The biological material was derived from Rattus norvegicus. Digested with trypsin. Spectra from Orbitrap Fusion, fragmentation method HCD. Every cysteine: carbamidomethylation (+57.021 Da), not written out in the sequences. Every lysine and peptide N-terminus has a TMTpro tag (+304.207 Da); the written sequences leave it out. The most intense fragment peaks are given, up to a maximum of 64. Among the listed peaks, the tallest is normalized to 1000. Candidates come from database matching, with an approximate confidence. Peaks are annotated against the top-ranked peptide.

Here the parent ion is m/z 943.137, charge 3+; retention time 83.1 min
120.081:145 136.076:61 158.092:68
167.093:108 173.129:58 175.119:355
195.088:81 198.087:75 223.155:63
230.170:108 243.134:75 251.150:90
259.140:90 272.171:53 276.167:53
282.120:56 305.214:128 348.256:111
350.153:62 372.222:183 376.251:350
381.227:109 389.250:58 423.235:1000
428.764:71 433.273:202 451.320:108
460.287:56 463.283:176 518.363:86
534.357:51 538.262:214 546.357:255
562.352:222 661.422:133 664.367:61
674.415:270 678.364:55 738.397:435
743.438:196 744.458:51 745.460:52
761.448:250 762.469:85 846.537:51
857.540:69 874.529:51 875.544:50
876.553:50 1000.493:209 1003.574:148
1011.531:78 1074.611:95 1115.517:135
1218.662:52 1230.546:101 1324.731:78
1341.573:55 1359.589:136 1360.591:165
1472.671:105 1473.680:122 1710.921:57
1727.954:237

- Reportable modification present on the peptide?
  None to report.

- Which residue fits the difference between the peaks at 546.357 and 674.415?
  For a gap of 128.058, the match is glutamine (Q), with residue mass 128.059.

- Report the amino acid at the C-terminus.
  Arginine (R).

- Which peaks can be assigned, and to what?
  y1 +R 175.119
y2 +T 276.167
y3 +L 389.250
y4 +A 460.287
y6 +MF 738.397
y8 +FD 1000.493
y9 +D 1115.517
y10 +D 1230.546
y11 +E 1359.589
y12 +L 1472.671
b1 +A 376.251
b2 +G 433.273
b3 +L 546.357
b4 +Q 674.415
b5 +S 761.448
b6 +L 874.529
b7 +E 1003.574
b8 +A 1074.611
b10 +SG 1218.662
b11²⁺ +H 678.364
y1-NH3 158.092
y2-NH3 259.140
y3-NH3 372.222
y11-H2O 1341.573
b5-H2O 743.438
a1 348.256
a3 518.363
a6 846.537
int GH-CO 167.093
int GH 195.088
int HL-CO 223.155
int LE 243.134
int HL 251.150
int SGH 282.120
int MFA 350.153
immonium F 120.081
tag ion 305.214
y11+i 1360.591
y12+i 1473.680

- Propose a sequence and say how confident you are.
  {"AGLQSLEASGHLEDDFDMFALTR": 0.99}

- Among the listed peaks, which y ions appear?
  y1, y2, y3, y4, y6, y8, y9, y10, y11 and y12.

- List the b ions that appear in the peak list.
  b1, b2, b3, b4, b5, b6, b7, b8, b10 and b11.

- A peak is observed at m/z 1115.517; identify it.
  The peak at m/z 1115.517 comes from y9, that is, the last 9 residues (DFDMFALTR), charge 1+.